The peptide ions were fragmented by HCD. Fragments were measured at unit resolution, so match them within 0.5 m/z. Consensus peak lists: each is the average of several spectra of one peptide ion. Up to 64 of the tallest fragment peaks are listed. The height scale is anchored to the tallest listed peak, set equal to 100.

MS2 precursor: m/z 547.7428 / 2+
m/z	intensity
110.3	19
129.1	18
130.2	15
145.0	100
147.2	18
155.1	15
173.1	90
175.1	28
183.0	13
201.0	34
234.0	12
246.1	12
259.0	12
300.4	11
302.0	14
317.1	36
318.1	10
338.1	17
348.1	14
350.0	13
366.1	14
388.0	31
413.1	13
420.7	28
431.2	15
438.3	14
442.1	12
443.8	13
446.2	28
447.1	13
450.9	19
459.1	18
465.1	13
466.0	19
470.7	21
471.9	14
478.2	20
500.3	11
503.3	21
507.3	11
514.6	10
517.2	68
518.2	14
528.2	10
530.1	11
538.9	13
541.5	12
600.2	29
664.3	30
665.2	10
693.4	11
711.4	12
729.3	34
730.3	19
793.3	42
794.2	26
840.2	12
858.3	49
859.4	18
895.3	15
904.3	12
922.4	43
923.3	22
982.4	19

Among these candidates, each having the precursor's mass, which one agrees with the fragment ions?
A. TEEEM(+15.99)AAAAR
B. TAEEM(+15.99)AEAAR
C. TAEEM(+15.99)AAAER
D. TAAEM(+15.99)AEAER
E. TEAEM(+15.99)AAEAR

TAEEM(+15.99)AEAAR, labeled B.

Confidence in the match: high, 99%
Assignments: 175.1 -> y1 | 246.1 -> y2 | 317.1 -> y3 | 446.2 -> y4 | 517.2 -> y5 | 664.3 -> y6 | 793.3 -> y7 | 922.4 -> y8 | 173.1 -> b2 | 302.0 -> b3 | 431.2 -> b4 | 904.3 -> y8-H2O | 155.1 -> b2-H2O | 413.1 -> b4-H2O | 145.0 -> a2 | 538.9 -> precursor-H2O++ | 518.2 -> y5 isotope | 665.2 -> y6 isotope | 794.2 -> y7 isotope | 923.3 -> y8 isotope